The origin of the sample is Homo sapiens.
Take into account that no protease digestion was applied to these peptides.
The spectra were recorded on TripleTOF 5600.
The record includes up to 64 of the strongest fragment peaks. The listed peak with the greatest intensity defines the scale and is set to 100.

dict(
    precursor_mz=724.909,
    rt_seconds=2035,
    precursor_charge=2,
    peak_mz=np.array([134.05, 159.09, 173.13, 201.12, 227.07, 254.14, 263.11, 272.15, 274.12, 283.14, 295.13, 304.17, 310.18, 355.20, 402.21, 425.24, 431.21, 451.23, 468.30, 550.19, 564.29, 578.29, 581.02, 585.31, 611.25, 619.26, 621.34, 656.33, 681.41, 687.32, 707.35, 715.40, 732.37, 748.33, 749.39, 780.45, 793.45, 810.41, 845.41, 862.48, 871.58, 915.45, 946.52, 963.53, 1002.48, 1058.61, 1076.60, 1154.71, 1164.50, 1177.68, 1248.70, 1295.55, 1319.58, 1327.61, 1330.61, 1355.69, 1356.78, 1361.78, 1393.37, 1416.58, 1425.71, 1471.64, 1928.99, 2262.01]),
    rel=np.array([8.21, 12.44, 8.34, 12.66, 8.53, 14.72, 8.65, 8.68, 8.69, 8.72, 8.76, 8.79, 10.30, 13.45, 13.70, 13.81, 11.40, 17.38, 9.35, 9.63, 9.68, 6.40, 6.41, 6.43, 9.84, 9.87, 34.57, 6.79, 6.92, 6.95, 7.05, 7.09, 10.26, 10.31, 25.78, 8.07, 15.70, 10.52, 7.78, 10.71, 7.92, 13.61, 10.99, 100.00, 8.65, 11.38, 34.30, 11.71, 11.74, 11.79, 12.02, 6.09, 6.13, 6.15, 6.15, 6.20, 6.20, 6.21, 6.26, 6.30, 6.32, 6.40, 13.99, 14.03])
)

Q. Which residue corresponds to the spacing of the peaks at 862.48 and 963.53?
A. The difference is 101.05, which corresponds to threonine (T), residue mass 101.05.

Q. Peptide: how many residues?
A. Its length is 13 residues.

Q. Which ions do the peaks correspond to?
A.
295.13  y2 +FE
451.23  y3 +R
621.34  y5 +GI
749.39  y6 +Q
862.48  y7 +I
963.53  y8 +T
1076.60  y9 +L
1177.68  y10 +T
1248.70  y11 +A
1361.78  y12 +L
681.41  y12^2
1154.71  b11
732.37  y6-17
1058.61  y9-18
355.20  b4-18
173.13  a2

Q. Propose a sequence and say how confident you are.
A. SLATLTIQGIRFE (confident, 99%)

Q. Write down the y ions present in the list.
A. y2, y3, y5, y6, y7, y8, y9, y10, y11 and y12.

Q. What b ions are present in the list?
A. b11.

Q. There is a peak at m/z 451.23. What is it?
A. m/z 451.23 is y3: the last 3 residues (RFE), charge 1+.